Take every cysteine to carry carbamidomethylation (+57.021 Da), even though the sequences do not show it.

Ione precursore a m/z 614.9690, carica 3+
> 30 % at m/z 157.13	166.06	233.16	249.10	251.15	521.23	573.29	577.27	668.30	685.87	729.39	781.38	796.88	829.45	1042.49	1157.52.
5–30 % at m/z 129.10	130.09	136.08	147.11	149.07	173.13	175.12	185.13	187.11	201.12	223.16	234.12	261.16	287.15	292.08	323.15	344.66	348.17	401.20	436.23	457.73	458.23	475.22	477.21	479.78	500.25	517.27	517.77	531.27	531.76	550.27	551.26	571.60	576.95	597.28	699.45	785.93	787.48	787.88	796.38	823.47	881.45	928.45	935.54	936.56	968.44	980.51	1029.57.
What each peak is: 175.12 [y1], 521.23 [y3], 668.30 [y4], 781.38 [y5], 928.45 [y6], 1042.49 [y7], 1157.52 [y8], 796.88 [y13²⁺], 577.27 [y14³⁺], 251.15 [b2], 436.23 [b5], 573.29 [b6], 287.15 [b6²⁺], 401.20 [b8²⁺], 458.23 [b9²⁺], 531.76 [b10²⁺], 223.16 [a2], 323.15 [internal HGGA]
Potential peptides:
1. IHGGAHLN(deam)NFLFWCR | 0.98
Mods: deamidation on N8
Elemental formula: C85H119N25O20S
Calculated mass: 1841.8784 Da
Explained intensity: 35%
Cleavages seen: 11 of 14
Source protein: E3 SUMO-protein ligase ZNF451 (ZNF451, Q9Y4E5)
Residues: 520-534
Precursor neutral mass: 1841.885 Da

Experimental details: Material from Homo sapiens was analysed. Experimental condition: strain: U2OS; treatment: untreated; time: 0 h; extract: His10-SUMO-2 conjugate purification (denaturing). Proteins were proteolysed with trypsin. Method used for fragmentation: HCD.